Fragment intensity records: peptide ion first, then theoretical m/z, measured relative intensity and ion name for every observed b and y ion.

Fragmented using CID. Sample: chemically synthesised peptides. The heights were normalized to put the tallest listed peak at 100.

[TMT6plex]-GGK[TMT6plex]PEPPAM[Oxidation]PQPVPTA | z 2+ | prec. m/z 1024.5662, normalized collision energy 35
484.277 | 4 = y5; 596.858 | 3 = b8²⁺; 670.376 | 11 = b9²⁺; 701.471 | 7 = b3
709.388 | 8 = y7; 718.902 | 1 = b10²⁺; 782.932 | 42 = b11²⁺; 831.458 | 4 = b12²⁺
856.423 | 2 = y8; 881.474 | 100 = y15²⁺; 927.566 | 32 = b5; 980.042 | 8 = b15²⁺
1121.672 | 16 = b7; 1192.709 | 8 = b8; 1339.744 | 30 = b9; 1347.661 | 3 = y13
1564.856 | 12 = b11; 1760.977 | 4 = b13

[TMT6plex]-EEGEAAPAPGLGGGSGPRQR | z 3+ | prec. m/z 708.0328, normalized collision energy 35
230.143 | 8 = y3²⁺; 278.669 | 1 = y4²⁺; 303.178 | 5 = y2; 307.180 | 2 = y5²⁺
350.696 | 2 = y6²⁺; 359.213 | 13 = b1; 379.207 | 2 = y7²⁺; 407.718 | 5 = y8²⁺
436.228 | 9 = y9²⁺; 488.255 | 19 = b2; 521.281 | 2 = y11²⁺; 545.277 | 8 = b3
556.331 | 2 = y4; 605.326 | 5 = y13²⁺; 613.353 | 3 = y5; 653.852 | 78 = y14²⁺
674.319 | 46 = b4; 689.371 | 37 = y15²⁺; 700.385 | 2 = y6; 724.889 | 40 = y16²⁺
745.357 | 42 = b5; 757.406 | 4 = y7; 789.411 | 6 = y17²⁺; 814.428 | 5 = y8
816.394 | 91 = b6; 817.922 | 55 = y18²⁺; 871.449 | 12 = y9; 882.443 | 20 = y19²⁺
910.460 | 15 = b18²⁺; 913.446 | 6 = b7; 974.490 | 40 = b19²⁺; 984.533 | 100 = y10
1041.555 | 3 = y11; 1138.608 | 13 = y12; 1209.645 | 2 = y13; 1251.642 | 1 = b11
1306.698 | 2 = y14; 1308.663 | 1 = b12

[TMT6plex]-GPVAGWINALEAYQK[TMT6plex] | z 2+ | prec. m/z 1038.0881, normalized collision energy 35
376.276 | 34 = y1; 384.244 | 4 = b2; 483.313 | 46 = b3; 504.334 | 38 = y2
526.303 | 13 = y7²⁺; 554.350 | 54 = b4; 583.324 | 4 = y8²⁺; 611.371 | 44 = b5
667.398 | 47 = y3; 738.435 | 100 = y4; 796.935 | 5 = y12²⁺; 797.451 | 84 = b6
846.470 | 2 = y13²⁺; 867.477 | 61 = y5; 894.996 | 11 = y14²⁺; 910.535 | 70 = b7
980.561 | 49 = y6; 1051.599 | 35 = y7; 1095.615 | 53 = b9; 1165.641 | 93 = y8
1208.699 | 46 = b10; 1278.725 | 76 = y9; 1337.741 | 70 = b11; 1408.779 | 35 = b12
1464.805 | 24 = y10; 1521.826 | 63 = y11; 1571.842 | 28 = b13; 1592.863 | 37 = y12
1691.932 | 2 = y13; 1699.901 | 23 = b14; 1788.985 | 16 = y14

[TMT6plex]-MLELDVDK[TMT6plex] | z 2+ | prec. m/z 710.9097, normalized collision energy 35
361.211 | 22 = b1; 376.276 | 100 = y1; 474.295 | 19 = b2; 491.303 | 12 = y2
590.371 | 68 = y3; 603.337 | 50 = b3; 705.398 | 8 = y4; 716.421 | 5 = b4
818.482 | 29 = y5; 831.448 | 67 = b5; 930.517 | 10 = b6; 947.525 | 19 = y6
1045.544 | 66 = b7; 1060.609 | 16 = y7

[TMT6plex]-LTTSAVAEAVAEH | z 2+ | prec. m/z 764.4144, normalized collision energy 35
285.119 | 10 = y2; 343.254 | 12 = b1; 356.156 | 28 = y3; 444.302 | 7 = b2
455.225 | 12 = y4; 526.262 | 19 = y5; 545.350 | 7 = b3; 632.382 | 9 = b4
655.305 | 8 = y6; 703.419 | 49 = b5; 726.342 | 13 = y7; 802.487 | 85 = b6
825.410 | 5 = y8; 873.524 | 41 = b7; 896.447 | 4 = y9; 983.479 | 4 = y10
1002.567 | 65 = b8; 1073.604 | 75 = b9; 1084.527 | 4 = y11; 1172.672 | 85 = b10
1185.575 | 12 = y12; 1243.710 | 57 = b11; 1372.752 | 100 = b12

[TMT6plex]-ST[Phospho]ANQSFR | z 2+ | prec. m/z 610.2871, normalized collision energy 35
175.119 | 4 = y1; 317.202 | 3 = b1; 322.187 | 5 = y2; 326.164 | 1 = y5²⁺
409.219 | 9 = y3; 452.190 | 3 = y7²⁺; 498.216 | 28 = b2; 537.278 | 12 = y4
569.253 | 6 = b3; 651.321 | 9 = y5; 683.296 | 8 = b4; 722.358 | 100 = y6
811.355 | 10 = b5; 898.387 | 1 = b6; 903.372 | 1 = y7; 1045.455 | 3 = b7

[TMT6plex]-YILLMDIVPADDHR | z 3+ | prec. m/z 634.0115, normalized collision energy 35
312.178 | 11 = y2; 355.664 | 22 = y6²⁺; 405.199 | 5 = y7²⁺; 427.205 | 1 = y3
506.318 | 1 = b2; 542.232 | 2 = y4; 584.774 | 1 = y10²⁺; 613.269 | 5 = y5
619.402 | 7 = b3; 710.322 | 100 = y6; 732.486 | 19 = b4; 809.390 | 12 = y7
863.526 | 5 = b5; 922.474 | 1 = y8; 978.553 | 39 = b6; 1037.501 | 1 = y9
1091.637 | 11 = b7; 1190.706 | 9 = b8

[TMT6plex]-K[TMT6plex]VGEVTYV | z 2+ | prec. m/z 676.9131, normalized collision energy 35
281.150 | 2 = y2; 436.784 | 37 = b4²⁺; 486.318 | 37 = b5²⁺; 536.842 | 100 = b6²⁺
587.428 | 9 = b1; 610.308 | 1 = y5; 618.374 | 56 = b7²⁺; 667.330 | 10 = y6
686.497 | 2 = b2; 872.561 | 6 = b4; 971.629 | 9 = b5; 1072.677 | 6 = b6

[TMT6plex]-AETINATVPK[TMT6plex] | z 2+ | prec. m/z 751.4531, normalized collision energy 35
301.207 | 4 = b1; 376.276 | 9 = y1; 430.250 | 11 = b2; 473.328 | 100 = y2
531.298 | 13 = b3; 572.397 | 8 = y3; 644.382 | 13 = b4; 673.445 | 9 = y4
744.482 | 3 = y5; 758.425 | 9 = b5; 829.462 | 15 = b6; 858.525 | 14 = y6
930.509 | 21 = b7; 971.609 | 5 = y7; 1029.578 | 29 = b8; 1072.656 | 6 = y8
1201.699 | 2 = y9